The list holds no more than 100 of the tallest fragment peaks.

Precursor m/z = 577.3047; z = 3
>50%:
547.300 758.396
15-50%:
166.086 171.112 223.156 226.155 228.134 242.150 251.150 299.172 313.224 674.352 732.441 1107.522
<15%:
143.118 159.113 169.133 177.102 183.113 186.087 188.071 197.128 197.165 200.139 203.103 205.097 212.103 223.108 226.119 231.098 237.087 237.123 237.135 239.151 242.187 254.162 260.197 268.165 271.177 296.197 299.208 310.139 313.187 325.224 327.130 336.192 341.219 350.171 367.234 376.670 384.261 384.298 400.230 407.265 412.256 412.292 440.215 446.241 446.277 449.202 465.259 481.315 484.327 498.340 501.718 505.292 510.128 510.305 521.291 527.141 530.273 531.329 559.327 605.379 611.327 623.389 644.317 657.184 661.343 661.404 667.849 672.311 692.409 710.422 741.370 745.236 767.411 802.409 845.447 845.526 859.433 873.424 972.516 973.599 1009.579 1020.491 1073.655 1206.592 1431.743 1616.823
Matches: {"LGGAPKVSFDPNPRQF": 0.99}
Mods: none
Elemental formula: C79H120N22O22
Matched intensity: 57%
Bonds covered: 13 of 15
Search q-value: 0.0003
Protein: Sodium/potassium-transporting ATPase subunit beta (nkb-2, Q9XUG9)
Location: 146-161
Organism: Caenorhabditis elegans
What each peak is: a2+ = 143.118; y1+ = 166.086; b2+ = 171.112; int GGA = 186.087; a3+ = 200.139; int PN = 212.103; int GAP = 226.119; int PK = 226.155; b3+ = 228.134; int PR = 254.162; a4+ = 271.177; b4+ = 299.172; int PKV = 325.224; int DPN = 327.130; int PKVS = 412.256; int VSFD = 449.202; int PNPR = 465.259; y4-NH3+ = 530.273; y4+ = 547.300; int PKVSF = 559.327; b7-H2O+ = 605.379; b7+ = 623.389; y5-NH3+ = 644.317; y5+ = 661.343; y11++ = 667.849; int PKVSFD = 674.352; b8-H2O+ = 692.409; b8+ = 710.422; y6-NH3+ = 741.370; y6+ = 758.396; y7+ = 873.424; b10+ = 972.516; y8+ = 1020.491; y9+ = 1107.522; y10+ = 1206.592; y12+ = 1431.743; y15+ = 1616.823

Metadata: In terms of species, the sample is from Caenorhabditis elegans. Cleaved with chymotrypsin.